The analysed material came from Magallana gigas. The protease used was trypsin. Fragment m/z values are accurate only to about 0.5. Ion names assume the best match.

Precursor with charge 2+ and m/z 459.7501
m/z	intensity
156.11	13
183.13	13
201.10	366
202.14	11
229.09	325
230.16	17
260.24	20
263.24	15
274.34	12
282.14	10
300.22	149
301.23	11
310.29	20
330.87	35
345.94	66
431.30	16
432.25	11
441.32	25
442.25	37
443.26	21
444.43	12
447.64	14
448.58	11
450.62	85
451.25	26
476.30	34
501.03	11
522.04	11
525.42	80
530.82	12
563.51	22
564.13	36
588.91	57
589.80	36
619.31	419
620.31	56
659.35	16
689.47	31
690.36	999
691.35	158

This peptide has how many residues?
8 residues long.

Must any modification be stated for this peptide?
No.

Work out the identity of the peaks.
a2 at 201.10 | b2 at 229.09 | y2 at 260.24 | b3 at 300.22 | y6++ at 345.94 | prec-H2O++ at 450.62 | y5 at 619.31 | y5 isotope at 620.31 | y6 at 690.36 | y6 isotope at 691.35

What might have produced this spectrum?
DIAPFDLK
Posterior probability: 95%

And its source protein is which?
ATP synthase subunit b (A0A8W8J0D1), residues 147 to 154; it is shared, with other genes numbering 7.

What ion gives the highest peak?
Peak at m/z 690.36, assigned y6: the last 6 residues (APFDLK), charge 1+.